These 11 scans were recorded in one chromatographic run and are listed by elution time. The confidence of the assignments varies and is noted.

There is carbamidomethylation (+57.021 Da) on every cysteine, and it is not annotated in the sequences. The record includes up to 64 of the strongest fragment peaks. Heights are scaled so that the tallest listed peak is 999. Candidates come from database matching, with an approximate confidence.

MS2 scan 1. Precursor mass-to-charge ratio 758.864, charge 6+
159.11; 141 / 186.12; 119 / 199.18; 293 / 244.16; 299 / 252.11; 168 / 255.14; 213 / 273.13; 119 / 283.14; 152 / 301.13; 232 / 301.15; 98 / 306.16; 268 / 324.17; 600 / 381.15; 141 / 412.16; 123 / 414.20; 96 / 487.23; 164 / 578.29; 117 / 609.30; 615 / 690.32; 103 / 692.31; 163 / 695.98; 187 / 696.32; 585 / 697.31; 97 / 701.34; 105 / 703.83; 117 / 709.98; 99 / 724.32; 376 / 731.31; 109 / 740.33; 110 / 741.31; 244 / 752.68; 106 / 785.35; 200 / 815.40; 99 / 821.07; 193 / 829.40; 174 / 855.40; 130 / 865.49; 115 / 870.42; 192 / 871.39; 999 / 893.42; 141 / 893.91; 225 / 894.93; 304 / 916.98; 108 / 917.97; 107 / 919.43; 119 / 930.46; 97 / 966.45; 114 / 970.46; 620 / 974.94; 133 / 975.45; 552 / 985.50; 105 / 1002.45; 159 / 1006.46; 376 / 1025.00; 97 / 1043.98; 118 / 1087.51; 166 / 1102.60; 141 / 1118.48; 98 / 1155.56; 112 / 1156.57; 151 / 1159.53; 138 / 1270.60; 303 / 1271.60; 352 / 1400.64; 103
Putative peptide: HTQFEKPNGGFYYEQLFGTEGFHGHSSLSYHVHRPTQVK via the M+1 peak (0.60); or none of these (0.40)
Precursor neutral mass: 4547.140 Da (M+1 peak)
Ion assignments: 696.32 (b(17)+++), 703.83 (b(12)++), 785.35 (b(13)++), 821.07 (y(22)+++), 865.49 (y(7)), 916.98 (y(16)++), 970.46 (b(16)++), 985.50 (y(17)++), 1043.98 (b(17)++)

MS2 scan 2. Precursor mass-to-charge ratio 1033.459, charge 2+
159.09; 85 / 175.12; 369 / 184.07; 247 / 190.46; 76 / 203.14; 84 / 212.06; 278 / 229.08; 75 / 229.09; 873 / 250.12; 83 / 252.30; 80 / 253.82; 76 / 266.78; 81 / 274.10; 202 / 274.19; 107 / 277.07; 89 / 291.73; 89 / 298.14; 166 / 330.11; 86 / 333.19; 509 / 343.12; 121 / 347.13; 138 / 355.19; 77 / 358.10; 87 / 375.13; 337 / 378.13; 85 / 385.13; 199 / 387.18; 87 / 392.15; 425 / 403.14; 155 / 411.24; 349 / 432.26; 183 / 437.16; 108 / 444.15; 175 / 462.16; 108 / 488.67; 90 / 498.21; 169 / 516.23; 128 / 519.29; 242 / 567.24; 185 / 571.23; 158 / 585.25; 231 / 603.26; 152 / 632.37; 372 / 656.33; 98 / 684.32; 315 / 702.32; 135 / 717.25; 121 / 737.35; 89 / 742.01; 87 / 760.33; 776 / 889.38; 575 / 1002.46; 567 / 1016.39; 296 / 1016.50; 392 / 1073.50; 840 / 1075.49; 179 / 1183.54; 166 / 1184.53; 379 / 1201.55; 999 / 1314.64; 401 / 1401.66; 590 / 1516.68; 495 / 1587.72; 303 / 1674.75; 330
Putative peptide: NNYSADSIQALEGM[+31.9898]EHVR (0.85); or none of these (0.15)
Precursor neutral mass: 2064.903 Da
Ion assignments: 175.12 (y(1)), 212.06 (b(2)-NH3), 229.09 (b(2)), 274.10 (int. SAD), 274.19 (y(2)), 375.13 (b(3)-NH3), 387.18 (int. ADSI), 392.15 (b(3)), 411.24 (y(3)), 437.16 (int. YSAD), 462.16 (b(4)-NH3), 760.33 (y(6)), 889.38 (y(7)), 1002.46 (y(8)), 1073.50 (y(9)), 1183.54 (y(10)-H2O), 1184.53 (y(10)-NH3), 1201.55 (y(10)), 1314.64 (y(11)), 1401.66 (y(12)), 1516.68 (y(13)), 1587.72 (y(14)), 1674.75 (y(15))

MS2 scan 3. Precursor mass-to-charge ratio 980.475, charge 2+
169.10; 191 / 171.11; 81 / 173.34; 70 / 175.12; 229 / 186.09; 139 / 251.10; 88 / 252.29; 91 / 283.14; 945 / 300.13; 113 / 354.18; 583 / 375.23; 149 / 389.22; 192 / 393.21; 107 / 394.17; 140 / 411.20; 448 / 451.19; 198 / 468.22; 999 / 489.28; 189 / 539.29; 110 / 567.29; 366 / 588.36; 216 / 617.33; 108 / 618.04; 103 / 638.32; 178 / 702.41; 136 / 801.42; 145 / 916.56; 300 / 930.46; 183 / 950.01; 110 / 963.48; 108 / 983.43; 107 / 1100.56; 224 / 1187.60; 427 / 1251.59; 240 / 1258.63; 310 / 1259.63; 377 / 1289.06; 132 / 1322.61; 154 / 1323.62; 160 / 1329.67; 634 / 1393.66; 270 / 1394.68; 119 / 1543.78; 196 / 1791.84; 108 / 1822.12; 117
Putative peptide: [+26.0157]-AANAGGVAASGLEM[+15.9949]TQNSIR (0.90)
Precursor neutral mass: 1958.935 Da
Ion assignments: 169.10 (b(2)), 171.11 (int. VA), 175.12 (y(1)), 186.09 (int. AN), 283.14 (b(3)), 300.13 (int. NAGG), 354.18 (b(4)), 375.23 (y(3)), 394.17 (b(5)-NH3), 411.20 (b(5)), 451.19 (b(6)-NH3), 468.22 (b(6)), 489.28 (y(4)), 539.29 (a(7)), 567.29 (b(7)), 617.33 (y(5)), 638.32 (b(8)), 801.42 (y(7)-CH4SO), 930.46 (y(8)-CH4SO), 1100.56 (y(10)-CH4SO), 1187.60 (y(11)-CH4SO), 1251.59 (y(11)), 1258.63 (y(12)-CH4SO), 1259.63 (y(12)-CH4SO M+1), 1322.61 (y(12)), 1323.62 (y(12) M+1), 1329.67 (y(13)-CH4SO), 1393.66 (y(13)), 1791.84 (y(18))

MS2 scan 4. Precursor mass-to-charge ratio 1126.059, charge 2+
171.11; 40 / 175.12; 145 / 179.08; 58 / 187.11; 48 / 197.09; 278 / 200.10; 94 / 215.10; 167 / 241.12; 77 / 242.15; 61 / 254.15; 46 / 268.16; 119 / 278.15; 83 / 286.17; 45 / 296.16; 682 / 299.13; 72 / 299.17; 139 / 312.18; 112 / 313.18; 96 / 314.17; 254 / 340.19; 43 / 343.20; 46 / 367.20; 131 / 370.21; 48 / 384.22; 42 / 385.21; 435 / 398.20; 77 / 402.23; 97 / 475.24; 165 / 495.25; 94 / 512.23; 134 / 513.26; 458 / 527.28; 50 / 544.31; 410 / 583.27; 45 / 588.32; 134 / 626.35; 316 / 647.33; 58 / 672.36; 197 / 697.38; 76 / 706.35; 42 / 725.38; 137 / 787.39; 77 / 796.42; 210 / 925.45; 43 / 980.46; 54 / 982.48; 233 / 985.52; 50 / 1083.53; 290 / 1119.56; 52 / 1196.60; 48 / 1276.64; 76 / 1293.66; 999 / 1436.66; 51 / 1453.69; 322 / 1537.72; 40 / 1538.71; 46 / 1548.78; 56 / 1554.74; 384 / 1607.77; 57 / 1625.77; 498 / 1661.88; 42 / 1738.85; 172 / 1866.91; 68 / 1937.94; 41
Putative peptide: [+42.0106]-ATVAQIATCPITGEAHLYHR (0.90)
Precursor neutral mass: 2250.103 Da
Ion assignments: 171.11 (int. VA), 175.12 (y(1)), 187.11 (a(2)), 197.09 (b(2)-H2O), 200.10 (int. AQ), 215.10 (b(2)), 242.15 (int. QI), 286.17 (a(3)), 296.16 (b(3)-H2O), 299.17 (int. VAQ), 312.18 (y(2)), 313.18 (int. AQI), 314.17 (b(3)), 367.20 (b(4)-H2O), 384.22 (int. AQIA), 385.21 (b(4)), 475.24 (y(3)), 495.25 (b(5)-H2O), 513.26 (b(5)), 588.32 (y(4)), 626.35 (b(6)), 647.33 (y(11)++), 697.38 (b(7)), 725.38 (y(5)), 796.42 (y(6)), 925.45 (y(7)), 982.48 (y(8)), 1083.53 (y(9)), 1196.60 (y(10)), 1276.64 (y(11)-NH3), 1293.66 (y(11)), 1436.66 (y(12)-NH3), 1453.69 (y(12)), 1537.72 (y(13)-NH3), 1554.74 (y(13)), 1607.77 (y(14)-H2O), 1625.77 (y(14)), 1738.85 (y(15)), 1866.91 (y(16)), 1937.94 (y(17))

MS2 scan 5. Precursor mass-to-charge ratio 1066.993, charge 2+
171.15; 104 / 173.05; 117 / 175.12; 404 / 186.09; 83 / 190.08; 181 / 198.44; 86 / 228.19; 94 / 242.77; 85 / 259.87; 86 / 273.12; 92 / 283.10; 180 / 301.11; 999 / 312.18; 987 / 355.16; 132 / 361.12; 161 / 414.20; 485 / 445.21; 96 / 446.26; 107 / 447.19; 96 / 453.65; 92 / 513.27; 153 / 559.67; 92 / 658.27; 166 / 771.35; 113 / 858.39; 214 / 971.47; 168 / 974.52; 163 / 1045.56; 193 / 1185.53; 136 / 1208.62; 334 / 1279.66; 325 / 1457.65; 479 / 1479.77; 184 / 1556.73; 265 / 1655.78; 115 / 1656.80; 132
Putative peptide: N[+0.9840]GQIVVGNTM[+15.9949]MLSLACDHR (0.50); or N[+0.9840]GQIVVGNTMM[+15.9949]LSLACDHR (0.50)
Precursor neutral mass: 2131.971 Da
Ion assignments for the first candidate: 173.05 (b(2)), 175.12 (y(1)), 186.09 (int. GQ), 273.12 (a(3)), 283.10 (b(3)-H2O), 301.11 (b(3)), 312.18 (y(2)), 414.20 (b(4)), 513.27 (b(5)), 658.27 (y(5)), 771.35 (y(6)), 858.39 (y(7)), 971.47 (y(8)), 1457.65 (y(13)-CH4SO), 1556.73 (y(14)-CH4SO), 1655.78 (y(15)-CH4SO)

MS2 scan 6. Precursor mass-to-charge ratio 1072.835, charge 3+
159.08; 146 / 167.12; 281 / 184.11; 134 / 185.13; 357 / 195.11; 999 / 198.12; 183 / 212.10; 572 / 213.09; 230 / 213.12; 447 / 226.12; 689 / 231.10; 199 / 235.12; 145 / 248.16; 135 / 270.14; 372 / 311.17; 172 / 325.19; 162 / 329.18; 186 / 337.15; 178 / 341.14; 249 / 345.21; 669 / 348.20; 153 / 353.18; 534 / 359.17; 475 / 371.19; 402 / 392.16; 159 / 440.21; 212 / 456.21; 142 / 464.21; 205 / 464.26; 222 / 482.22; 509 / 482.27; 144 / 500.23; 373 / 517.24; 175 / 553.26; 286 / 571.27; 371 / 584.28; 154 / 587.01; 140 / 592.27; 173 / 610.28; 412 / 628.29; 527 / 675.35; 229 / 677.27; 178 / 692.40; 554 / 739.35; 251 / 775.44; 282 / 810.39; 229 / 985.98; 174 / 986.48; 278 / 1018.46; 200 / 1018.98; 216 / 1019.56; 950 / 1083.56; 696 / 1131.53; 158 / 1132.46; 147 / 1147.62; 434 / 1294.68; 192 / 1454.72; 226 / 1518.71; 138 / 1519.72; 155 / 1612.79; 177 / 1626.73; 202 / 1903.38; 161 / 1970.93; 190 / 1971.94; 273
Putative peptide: [+42.0106]-VAGTEAGVTEPQPNFSACFGAPFM[+15.9949]PLHPTK (0.40); or none of these (0.60)
Precursor neutral mass: 3215.483 Da
Ion assignments: 159.08 (int. GT), 184.11 (int. PN-CO), 185.13 (a(2)), 195.11 (b(2)-H2O), 198.12 (int. PQ-CO), 212.10 (int. PN), 213.09 (int. TE-H2O), 213.12 (b(2)), 226.12 (int. PQ), 231.10 (int. TE), 235.12 (int. HP), 248.16 (y(2)), 270.14 (b(3)), 329.18 (int. AGVT), 345.21 (y(3)), 348.20 (int. PLH), 353.18 (b(4)-H2O), 359.17 (int. PNF), 371.19 (b(4)), 392.16 (int. PFM[+15.9949]), 456.21 (int. TEPQ), 464.26 (y(4)-H2O), 482.22 (b(5)-H2O), 482.27 (y(4)), 500.23 (b(5)), 517.24 (int. PNFSA), 553.26 (b(6)-H2O), 571.27 (b(6)), 584.28 (int. PQPNF), 610.28 (b(7)-H2O), 628.29 (b(7)), 677.27 (int. PNFSAC), 692.40 (y(6)), 739.35 (int. PFM[+15.9949]PLH), 775.44 (y(7)-CH4SO), 810.39 (b(9)-H2O), 1019.56 (y(9)-CH4SO), 1083.56 (y(9)), 1147.62 (y(11)-CH4SO), 1294.68 (y(12)-CH4SO), 1454.72 (y(13)-CH4SO), 1518.71 (y(13)), 1519.72 (y(13) M+1), 1612.79 (y(15)-CH4SO)

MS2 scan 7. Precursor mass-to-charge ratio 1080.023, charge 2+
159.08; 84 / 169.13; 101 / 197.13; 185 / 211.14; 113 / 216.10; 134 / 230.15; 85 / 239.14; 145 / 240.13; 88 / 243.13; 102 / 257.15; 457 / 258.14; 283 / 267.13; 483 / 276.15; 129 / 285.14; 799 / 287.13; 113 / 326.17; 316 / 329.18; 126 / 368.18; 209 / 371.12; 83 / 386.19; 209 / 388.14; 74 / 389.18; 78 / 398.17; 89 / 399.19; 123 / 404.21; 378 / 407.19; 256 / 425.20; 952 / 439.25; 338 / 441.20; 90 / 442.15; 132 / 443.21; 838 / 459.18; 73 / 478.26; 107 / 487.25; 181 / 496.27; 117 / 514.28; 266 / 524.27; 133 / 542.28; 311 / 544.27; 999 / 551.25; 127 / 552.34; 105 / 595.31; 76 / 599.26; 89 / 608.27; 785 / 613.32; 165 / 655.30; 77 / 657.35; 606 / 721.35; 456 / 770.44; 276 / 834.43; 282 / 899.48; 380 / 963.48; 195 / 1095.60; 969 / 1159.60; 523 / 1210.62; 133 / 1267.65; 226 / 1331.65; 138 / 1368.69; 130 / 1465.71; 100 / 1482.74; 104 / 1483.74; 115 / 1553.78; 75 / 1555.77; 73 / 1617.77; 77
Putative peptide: [+42.0106]-IETGVANTGDPVEIIGM[+15.9949]GAEK (0.90)
Precursor neutral mass: 2158.031 Da
Ion assignments: 159.08 (int. TG), 169.13 (int. PV-CO), 197.13 (int. PV), 216.10 (int. NT), 243.13 (int. EI), 257.15 (a(2)), 258.14 (y(2)-H2O), 267.13 (b(2)-H2O), 276.15 (y(2)), 285.14 (b(2)), 287.13 (int. ANT), 326.17 (int. PVE), 329.18 (y(3)-H2O), 368.18 (b(3)-H2O), 386.19 (b(3)), 388.14 (int. NTGD), 404.21 (y(4)), 425.20 (b(4)-H2O), 439.25 (int. PVEI), 441.20 (int. DPVE), 443.21 (b(4)), 487.25 (y(5)-CH4SO), 514.28 (a(5)), 524.27 (b(5)-H2O), 542.28 (b(5)), 544.27 (y(6)-CH4SO), 551.25 (y(5)), 552.34 (int. PVEII), 595.31 (b(6)-H2O), 608.27 (y(6)), 613.32 (b(6)), 657.35 (y(7)-CH4SO), 721.35 (y(7)), 770.44 (y(8)-CH4SO), 834.43 (y(8)), 899.48 (y(9)-CH4SO), 963.48 (y(9)), 1095.60 (y(11)-CH4SO), 1159.60 (y(11)), 1210.62 (y(12)-CH4SO), 1267.65 (y(13)-CH4SO), 1331.65 (y(13)), 1368.69 (y(14)-CH4SO), 1482.74 (y(15)-CH4SO), 1483.74 (y(15)-CH4SO M+1), 1553.78 (y(16)-CH4SO), 1617.77 (y(16))

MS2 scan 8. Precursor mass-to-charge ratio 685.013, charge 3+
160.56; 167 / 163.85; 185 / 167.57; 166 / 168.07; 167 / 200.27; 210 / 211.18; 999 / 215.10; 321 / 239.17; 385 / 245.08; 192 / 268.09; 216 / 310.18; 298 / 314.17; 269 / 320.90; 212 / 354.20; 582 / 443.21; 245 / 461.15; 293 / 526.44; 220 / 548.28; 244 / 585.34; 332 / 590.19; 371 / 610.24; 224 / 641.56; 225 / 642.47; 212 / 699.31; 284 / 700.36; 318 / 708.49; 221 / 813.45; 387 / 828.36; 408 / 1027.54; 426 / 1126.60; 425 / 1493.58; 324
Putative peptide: [+26.0157]-IVDTEDEVVDVLDKFYK (0.90)
Precursor neutral mass: 2052.017 Da
Ion assignments: 211.18 (a(2)), 215.10 (int. VD), 239.17 (b(2)), 245.08 (int. ED), 310.18 (y(2)), 314.17 (int. VVD), 354.20 (b(3)), 443.21 (int. DEVV), 461.15 (int. DTED), 585.34 (y(4)), 699.31 (b(6)), 700.36 (y(5)), 813.45 (y(6)), 828.36 (b(7)), 1027.54 (y(8)), 1126.60 (y(9))

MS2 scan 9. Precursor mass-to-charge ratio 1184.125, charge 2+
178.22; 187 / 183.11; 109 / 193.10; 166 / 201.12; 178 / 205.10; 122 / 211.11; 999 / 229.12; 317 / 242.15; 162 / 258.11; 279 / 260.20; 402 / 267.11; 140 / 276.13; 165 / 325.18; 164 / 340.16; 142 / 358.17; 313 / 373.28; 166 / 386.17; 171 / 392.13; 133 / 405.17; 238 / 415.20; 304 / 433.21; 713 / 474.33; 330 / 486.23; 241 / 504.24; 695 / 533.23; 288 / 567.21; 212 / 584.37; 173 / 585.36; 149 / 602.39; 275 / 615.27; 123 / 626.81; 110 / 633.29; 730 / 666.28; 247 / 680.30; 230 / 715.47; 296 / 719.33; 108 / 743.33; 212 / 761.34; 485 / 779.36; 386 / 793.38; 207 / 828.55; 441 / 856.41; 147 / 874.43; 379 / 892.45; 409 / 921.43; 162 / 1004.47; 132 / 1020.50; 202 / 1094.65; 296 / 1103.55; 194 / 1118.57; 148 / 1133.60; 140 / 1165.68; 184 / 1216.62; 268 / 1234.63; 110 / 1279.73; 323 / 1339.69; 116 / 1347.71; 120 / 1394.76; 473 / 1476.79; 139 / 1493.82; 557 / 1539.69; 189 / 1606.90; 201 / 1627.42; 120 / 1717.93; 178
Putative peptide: [+42.0106]-VSFGAEQIVDNAHEIIQTLIK (0.90)
Precursor neutral mass: 2366.235 Da
Ion assignments: 201.12 (a(2)), 205.10 (int. FG), 211.11 (b(2)-H2O), 229.12 (b(2)), 242.15 (int. QI), 258.11 (int. EQ), 260.20 (y(2)), 267.11 (int. HE), 276.13 (int. FGA), 358.17 (b(3)-H2O), 373.28 (y(3)), 386.17 (int. GAEQ), 405.17 (int. FGAE), 415.20 (b(4)-H2O), 433.21 (b(4)), 474.33 (y(4)), 486.23 (b(5)-H2O), 504.24 (b(5)), 584.37 (y(5)-H2O), 585.36 (y(5)-NH3), 602.39 (y(5)), 615.27 (b(6)-H2O), 633.29 (b(6)), 715.47 (y(6)), 743.33 (b(7)-H2O), 761.34 (b(7)), 828.55 (y(7)), 856.41 (b(8)-H2O), 874.43 (b(8)), 1094.65 (y(9)), 1165.68 (y(10)), 1279.73 (y(11)), 1394.76 (y(12)), 1476.79 (y(13)-NH3), 1493.82 (y(13)), 1539.69 (b(14)), 1606.90 (y(14)), 1717.93 (y(15)-NH3)

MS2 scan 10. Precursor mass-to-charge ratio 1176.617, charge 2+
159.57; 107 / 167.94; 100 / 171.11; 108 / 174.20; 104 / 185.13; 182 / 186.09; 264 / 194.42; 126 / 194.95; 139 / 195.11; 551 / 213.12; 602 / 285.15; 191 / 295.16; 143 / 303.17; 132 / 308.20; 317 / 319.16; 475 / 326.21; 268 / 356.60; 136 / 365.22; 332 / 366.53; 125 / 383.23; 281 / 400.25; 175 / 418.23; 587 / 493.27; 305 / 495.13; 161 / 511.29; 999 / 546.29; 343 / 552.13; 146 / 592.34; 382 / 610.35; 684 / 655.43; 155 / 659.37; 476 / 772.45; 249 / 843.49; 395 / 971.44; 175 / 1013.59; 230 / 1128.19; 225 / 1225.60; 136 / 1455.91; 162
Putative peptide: [+42.0106]-LGIGQVIEGWDEGIALLQVGDK (0.90)
Precursor neutral mass: 2351.219 Da
Ion assignments: 185.13 (a(2)), 186.09 (int. GQ), 195.11 (b(2)-H2O), 213.12 (b(2)), 285.15 (int. GQV), 308.20 (b(3)-H2O), 319.16 (y(3)), 326.21 (b(3)), 365.22 (b(4)-H2O), 383.23 (b(4)), 418.23 (y(4)), 493.27 (b(5)-H2O), 511.29 (b(5)), 546.29 (y(5)), 592.34 (b(6)-H2O), 610.35 (b(6)), 659.37 (y(6)), 772.45 (y(7)), 843.49 (y(8)), 1013.59 (y(10))

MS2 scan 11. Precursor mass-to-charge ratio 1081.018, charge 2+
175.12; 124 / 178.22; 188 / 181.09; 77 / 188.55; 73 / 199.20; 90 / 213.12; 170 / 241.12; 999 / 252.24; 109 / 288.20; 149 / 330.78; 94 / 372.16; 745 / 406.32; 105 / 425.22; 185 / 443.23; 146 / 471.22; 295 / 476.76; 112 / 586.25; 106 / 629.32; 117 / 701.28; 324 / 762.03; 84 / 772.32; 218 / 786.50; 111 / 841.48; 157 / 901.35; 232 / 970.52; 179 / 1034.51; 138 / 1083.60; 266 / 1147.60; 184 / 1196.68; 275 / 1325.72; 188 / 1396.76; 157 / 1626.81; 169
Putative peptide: [+26.0157]-VDMVDDAELLELVEM[+15.9949]EIR (0.90)
Precursor neutral mass: 2160.021 Da
Ion assignments: 175.12 (y(1)), 213.12 (a(2)), 241.12 (b(2)), 288.20 (y(2)), 372.16 (b(3)), 443.23 (a(4)), 471.22 (b(4)), 586.25 (b(5)), 629.32 (y(5)-CH4SO), 701.28 (b(6)), 772.32 (b(7)), 841.48 (y(7)-CH4SO), 901.35 (b(8)), 970.52 (y(8)-CH4SO), 1034.51 (y(8)), 1083.60 (y(9)-CH4SO), 1147.60 (y(9)), 1196.68 (y(10)-CH4SO), 1325.72 (y(11)-CH4SO), 1396.76 (y(12)-CH4SO), 1626.81 (y(14)-CH4SO)

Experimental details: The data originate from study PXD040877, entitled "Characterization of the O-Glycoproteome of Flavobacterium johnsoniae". Source organism: Flavobacterium johnsoniae UW101. Sample conditions: strain: UW101; material: soluble fraction; extract: SDS-PAGE gel bands, trypsin digest. Digested with trypsin. The instrument used was Orbitrap Fusion Lumos.